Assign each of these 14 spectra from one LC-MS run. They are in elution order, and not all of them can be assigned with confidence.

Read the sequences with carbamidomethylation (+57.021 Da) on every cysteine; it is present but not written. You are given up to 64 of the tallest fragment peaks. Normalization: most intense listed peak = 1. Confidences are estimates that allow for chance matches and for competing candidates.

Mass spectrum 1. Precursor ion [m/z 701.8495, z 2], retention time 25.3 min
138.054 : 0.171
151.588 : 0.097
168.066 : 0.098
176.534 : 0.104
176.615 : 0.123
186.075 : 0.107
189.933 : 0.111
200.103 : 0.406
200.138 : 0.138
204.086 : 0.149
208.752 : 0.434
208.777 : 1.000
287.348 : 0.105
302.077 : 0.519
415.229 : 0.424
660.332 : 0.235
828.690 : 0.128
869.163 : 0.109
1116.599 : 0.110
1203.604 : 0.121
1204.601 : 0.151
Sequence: AQSNTQIGSTPNGK, 0.60; alternatively anything else, 0.40
Ion assignments:
- b2, 200.103
- y4, 415.229
- y7, 660.332
- y12, 1203.604
- y12 iso1, 1204.601

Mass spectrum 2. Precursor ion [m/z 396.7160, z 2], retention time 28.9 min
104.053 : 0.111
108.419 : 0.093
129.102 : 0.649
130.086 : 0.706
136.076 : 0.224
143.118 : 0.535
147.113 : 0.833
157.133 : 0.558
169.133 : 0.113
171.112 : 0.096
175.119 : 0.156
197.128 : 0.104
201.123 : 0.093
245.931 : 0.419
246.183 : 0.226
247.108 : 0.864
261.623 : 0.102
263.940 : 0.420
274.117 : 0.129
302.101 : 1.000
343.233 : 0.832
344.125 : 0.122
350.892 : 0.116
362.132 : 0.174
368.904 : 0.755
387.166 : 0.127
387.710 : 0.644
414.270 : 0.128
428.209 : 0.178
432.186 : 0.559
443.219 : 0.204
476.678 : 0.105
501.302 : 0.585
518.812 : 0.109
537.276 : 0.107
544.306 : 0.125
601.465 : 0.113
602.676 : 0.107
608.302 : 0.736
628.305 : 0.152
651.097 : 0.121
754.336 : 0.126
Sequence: QYSAPVK, 0.95
Cleavages seen: 5 of 6
Ion assignments:
- y1-H2O, 129.102
- y1-NH3, 130.086
- immonium Y, 136.076
- y1, 147.113
- y2, 246.183
- b2-H2O, 274.117
- y3, 343.233
- b3-NH3, 362.132
- precursor-H2O++, 387.710
- y4, 414.270
- b4-H2O, 432.186
- y5, 501.302
- b6-H2O, 628.305

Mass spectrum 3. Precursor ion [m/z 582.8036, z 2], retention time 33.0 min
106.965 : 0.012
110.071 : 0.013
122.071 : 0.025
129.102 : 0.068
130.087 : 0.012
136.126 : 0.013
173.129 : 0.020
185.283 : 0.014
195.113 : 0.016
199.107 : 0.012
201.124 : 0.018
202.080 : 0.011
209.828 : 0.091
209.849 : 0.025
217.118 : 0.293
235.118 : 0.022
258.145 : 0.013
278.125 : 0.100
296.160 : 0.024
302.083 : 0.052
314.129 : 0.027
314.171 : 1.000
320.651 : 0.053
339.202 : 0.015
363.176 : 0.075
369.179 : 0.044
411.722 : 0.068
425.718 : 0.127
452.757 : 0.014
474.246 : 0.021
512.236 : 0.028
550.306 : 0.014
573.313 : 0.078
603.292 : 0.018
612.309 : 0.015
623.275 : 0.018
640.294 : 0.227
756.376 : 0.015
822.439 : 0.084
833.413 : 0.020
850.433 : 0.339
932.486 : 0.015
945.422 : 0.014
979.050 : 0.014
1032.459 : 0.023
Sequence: unidentified

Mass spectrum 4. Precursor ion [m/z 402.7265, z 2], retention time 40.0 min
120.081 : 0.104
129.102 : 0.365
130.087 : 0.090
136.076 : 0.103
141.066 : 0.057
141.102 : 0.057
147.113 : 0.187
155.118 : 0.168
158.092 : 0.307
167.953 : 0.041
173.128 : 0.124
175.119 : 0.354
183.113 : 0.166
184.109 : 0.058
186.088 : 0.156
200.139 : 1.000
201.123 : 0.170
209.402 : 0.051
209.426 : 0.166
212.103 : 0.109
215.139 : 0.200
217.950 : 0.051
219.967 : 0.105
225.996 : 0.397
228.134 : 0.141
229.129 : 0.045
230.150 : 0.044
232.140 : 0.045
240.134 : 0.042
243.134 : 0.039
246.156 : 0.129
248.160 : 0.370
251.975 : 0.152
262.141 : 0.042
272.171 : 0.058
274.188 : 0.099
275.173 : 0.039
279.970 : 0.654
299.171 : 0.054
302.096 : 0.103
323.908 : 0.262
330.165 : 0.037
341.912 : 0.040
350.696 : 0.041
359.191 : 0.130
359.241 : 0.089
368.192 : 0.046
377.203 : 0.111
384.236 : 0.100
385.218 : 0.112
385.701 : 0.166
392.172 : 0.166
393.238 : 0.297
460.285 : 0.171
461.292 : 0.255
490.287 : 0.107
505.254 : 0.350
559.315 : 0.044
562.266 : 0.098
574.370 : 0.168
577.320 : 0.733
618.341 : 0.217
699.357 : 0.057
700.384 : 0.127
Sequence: NISLETK, 0.85; alternatively anything else, 0.15
Cleavages seen: 5 of 6
Ion assignments:
- y1-H2O, 129.102
- y1-NH3, 130.087
- y1, 147.113
- a2, 200.139
- b2, 228.134
- y2-H2O, 230.150
- y2, 248.160
- int. SLE, 330.165
- y3-H2O, 359.191
- y3, 377.203
- y4, 490.287
- y5, 577.320

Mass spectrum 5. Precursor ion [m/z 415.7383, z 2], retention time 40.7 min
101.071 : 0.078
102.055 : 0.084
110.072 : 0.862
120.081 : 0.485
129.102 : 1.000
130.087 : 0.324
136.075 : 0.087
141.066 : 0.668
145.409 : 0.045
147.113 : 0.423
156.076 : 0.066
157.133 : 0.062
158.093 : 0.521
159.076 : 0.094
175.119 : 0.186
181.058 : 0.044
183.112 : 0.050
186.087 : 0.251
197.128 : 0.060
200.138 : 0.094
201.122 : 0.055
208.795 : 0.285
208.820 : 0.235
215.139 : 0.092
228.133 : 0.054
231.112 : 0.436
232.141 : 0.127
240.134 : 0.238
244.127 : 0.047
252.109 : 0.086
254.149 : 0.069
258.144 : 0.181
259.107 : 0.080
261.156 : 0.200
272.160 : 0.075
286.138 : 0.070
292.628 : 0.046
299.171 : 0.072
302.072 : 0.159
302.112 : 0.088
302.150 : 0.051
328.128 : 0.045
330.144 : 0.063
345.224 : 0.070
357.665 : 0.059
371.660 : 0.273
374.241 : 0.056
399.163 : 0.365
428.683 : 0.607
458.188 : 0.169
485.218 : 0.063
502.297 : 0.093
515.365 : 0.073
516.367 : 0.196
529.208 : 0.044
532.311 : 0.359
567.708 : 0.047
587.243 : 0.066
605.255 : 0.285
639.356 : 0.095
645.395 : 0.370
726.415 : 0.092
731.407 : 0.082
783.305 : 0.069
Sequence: NALSAINK, 0.75; alternatively anything else, 0.25
Ion assignments:
- y1-H2O, 129.102
- y1-NH3, 130.087
- y1, 147.113
- a2, 158.093
- b2, 186.087
- y2-NH3, 244.127
- int. ALS-H2O, 254.149
- y5-NH3++, 258.144
- y2, 261.156
- int. ALS, 272.160
- b3, 299.171
- y3, 374.241
- y5, 532.311
- y6, 645.395

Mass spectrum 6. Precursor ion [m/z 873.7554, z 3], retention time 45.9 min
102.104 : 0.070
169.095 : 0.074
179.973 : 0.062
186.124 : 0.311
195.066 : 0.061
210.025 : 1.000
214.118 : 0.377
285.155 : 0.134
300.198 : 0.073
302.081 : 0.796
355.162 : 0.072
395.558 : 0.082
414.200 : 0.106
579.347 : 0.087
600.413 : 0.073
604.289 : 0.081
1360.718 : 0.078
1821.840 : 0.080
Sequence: unassigned

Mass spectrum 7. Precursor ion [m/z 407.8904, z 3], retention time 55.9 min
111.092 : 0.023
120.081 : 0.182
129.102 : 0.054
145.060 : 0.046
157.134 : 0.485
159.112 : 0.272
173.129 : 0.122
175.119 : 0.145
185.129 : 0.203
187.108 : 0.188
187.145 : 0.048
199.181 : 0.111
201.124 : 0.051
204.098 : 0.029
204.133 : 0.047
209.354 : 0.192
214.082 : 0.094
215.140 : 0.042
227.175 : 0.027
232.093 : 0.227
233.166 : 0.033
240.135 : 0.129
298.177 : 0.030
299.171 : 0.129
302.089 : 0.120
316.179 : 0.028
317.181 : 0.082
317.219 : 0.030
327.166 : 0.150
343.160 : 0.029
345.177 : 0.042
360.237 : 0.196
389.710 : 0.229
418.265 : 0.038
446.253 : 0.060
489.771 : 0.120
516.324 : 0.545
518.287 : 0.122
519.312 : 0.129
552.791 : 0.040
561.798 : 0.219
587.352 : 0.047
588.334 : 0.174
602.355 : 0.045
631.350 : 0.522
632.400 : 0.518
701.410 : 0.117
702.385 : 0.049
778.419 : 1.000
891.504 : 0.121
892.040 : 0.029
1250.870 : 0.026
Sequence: KDYILKNGDR, 0.45; alternatively anything else, 0.55
Ion assignments:
- y1, 175.119
- b3++, 204.098
- b5++, 317.181
- y8++, 489.771
- y6, 702.385

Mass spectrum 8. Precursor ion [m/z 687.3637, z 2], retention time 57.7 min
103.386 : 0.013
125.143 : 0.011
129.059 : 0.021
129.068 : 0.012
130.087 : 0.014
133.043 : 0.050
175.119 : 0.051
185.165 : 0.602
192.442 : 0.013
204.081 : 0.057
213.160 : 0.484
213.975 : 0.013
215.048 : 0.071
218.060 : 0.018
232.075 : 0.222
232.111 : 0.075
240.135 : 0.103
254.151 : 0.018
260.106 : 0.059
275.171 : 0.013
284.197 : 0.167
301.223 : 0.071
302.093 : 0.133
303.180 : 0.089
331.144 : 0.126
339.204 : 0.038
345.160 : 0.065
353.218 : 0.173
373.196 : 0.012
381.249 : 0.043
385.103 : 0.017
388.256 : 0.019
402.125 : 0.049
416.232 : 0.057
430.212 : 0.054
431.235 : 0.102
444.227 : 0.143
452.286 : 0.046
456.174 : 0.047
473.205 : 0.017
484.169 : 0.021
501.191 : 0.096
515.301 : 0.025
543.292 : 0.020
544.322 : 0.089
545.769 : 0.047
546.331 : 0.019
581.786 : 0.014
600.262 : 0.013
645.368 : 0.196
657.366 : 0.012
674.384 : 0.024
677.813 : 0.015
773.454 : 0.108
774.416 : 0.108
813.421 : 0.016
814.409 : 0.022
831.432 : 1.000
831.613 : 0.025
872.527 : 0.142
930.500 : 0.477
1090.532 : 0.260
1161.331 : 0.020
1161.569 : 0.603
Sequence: none found

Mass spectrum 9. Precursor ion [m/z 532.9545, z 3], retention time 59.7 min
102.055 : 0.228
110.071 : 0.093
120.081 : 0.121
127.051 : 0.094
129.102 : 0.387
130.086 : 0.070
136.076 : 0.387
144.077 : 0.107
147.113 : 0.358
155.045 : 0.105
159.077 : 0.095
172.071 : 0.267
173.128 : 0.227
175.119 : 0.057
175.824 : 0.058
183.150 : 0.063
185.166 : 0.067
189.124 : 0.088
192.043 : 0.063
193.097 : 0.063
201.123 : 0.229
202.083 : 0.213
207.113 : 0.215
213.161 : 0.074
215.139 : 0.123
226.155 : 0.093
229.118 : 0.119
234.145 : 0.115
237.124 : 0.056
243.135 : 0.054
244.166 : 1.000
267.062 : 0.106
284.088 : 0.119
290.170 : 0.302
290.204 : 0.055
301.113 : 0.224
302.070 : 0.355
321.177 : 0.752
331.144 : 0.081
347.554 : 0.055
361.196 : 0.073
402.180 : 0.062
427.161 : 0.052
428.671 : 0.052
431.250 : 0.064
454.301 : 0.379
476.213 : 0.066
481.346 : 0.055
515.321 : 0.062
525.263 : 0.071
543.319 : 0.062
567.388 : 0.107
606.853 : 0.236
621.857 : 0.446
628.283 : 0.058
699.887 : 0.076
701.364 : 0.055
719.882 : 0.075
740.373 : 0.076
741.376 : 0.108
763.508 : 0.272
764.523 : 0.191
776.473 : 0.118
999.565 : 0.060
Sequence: unassigned

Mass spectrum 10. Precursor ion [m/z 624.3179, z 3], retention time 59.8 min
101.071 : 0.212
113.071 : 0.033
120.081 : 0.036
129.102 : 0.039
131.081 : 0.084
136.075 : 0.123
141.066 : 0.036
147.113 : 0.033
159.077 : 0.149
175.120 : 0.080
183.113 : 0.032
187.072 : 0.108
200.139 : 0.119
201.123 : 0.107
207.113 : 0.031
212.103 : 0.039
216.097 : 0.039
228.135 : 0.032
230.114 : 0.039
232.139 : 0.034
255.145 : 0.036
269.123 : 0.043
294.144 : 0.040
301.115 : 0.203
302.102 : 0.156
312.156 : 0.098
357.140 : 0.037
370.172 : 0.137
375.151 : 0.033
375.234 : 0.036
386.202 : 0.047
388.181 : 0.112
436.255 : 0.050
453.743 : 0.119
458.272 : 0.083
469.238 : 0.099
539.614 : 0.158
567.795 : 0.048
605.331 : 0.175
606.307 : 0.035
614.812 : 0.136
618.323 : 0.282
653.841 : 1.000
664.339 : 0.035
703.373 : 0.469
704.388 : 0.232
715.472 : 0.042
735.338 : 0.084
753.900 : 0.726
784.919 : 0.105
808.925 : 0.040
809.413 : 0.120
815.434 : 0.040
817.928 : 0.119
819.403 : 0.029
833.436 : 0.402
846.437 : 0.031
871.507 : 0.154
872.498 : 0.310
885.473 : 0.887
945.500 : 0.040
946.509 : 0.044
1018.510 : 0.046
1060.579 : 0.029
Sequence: unknown

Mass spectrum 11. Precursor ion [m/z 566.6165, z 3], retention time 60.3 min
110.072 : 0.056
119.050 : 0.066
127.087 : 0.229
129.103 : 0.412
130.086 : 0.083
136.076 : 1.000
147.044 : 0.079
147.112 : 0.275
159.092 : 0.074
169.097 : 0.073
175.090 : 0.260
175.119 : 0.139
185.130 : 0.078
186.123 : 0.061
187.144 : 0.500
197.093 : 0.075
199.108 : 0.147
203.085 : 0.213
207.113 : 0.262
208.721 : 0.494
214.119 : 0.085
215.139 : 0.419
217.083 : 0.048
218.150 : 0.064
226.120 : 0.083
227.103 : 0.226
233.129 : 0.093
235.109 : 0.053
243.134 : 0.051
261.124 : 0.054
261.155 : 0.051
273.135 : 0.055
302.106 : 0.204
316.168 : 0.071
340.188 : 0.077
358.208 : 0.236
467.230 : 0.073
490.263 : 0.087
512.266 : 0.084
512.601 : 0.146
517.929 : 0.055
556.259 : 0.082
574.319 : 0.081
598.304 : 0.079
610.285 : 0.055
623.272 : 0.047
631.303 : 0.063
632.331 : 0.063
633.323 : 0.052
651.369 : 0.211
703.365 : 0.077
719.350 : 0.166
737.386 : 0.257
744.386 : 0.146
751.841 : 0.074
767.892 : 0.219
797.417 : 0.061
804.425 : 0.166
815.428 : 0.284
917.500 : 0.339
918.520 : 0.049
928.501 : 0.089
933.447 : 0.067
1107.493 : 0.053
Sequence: YPELTDNKYNELAK, 0.98
Cleavages seen: 8 of 13
Ion assignments:
- y1-H2O, 129.103
- y1-NH3, 130.086
- immonium Y, 136.076
- y1, 147.112
- y2, 218.150
- a2, 233.129
- b2, 261.124
- int. PEL, 340.188
- y8++, 490.263
- y13+++, 512.266
- y13+++ iso1, 512.601
- int. PELTD, 556.259
- y5, 574.319
- y10++, 598.304
- y6, 737.386
- y13++, 767.892
- b9-NH3, 1107.493

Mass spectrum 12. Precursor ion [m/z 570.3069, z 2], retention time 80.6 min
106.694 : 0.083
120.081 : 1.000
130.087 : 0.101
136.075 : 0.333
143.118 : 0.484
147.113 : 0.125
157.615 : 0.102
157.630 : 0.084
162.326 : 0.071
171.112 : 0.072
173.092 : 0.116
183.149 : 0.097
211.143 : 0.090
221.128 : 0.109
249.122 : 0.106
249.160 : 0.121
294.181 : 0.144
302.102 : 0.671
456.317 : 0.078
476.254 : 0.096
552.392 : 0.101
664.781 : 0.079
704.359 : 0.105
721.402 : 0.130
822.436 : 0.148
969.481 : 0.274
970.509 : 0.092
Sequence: GIFTQEAVFK, 0.90
Cleavages seen: 4 of 9
Ion assignments:
- immonium F, 120.081
- y1-NH3, 130.087
- a2, 143.118
- y1, 147.113
- b2, 171.112
- int. FT-CO, 221.128
- int. FT, 249.122
- y2, 294.181
- y8-H2O++, 476.254
- y6-NH3, 704.359
- y7, 822.436

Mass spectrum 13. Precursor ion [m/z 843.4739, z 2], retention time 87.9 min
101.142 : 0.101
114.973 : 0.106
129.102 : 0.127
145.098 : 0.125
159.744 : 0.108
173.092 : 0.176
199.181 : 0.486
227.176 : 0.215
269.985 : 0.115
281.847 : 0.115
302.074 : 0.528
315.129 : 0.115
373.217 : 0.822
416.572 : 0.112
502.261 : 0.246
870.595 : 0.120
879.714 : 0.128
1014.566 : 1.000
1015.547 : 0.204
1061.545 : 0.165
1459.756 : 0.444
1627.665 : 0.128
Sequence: ILSGSTIGQTLLEPTR, 0.90
Cleavages seen: 4 of 15
Ion assignments:
- a2, 199.181
- b2, 227.176
- y3, 373.217
- y4, 502.261
- y9, 1014.566
- y14, 1459.756

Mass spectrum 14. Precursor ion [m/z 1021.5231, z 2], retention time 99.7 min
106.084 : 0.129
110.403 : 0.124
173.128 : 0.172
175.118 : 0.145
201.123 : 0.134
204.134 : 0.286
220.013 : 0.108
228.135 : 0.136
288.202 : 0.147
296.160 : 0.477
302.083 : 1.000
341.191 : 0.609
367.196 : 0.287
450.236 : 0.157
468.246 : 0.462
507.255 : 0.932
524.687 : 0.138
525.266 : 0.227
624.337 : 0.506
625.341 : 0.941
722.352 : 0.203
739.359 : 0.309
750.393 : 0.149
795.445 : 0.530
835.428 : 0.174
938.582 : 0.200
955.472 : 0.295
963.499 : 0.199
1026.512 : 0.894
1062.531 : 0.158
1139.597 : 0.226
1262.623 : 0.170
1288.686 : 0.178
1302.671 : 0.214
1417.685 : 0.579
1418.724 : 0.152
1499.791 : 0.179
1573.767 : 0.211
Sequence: no confident match

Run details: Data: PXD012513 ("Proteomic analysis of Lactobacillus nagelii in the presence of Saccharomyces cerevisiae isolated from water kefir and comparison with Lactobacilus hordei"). Experimental condition: organism: Liquorilactobacillus hordei; strain: TMW 1.1822; material: whole culture cells; treatment: none (single culture); time: 10 hour; medium: water kefir medium. Protease for the digest: trypsin. Instrument: Q Exactive HF (fragmentation by HCD).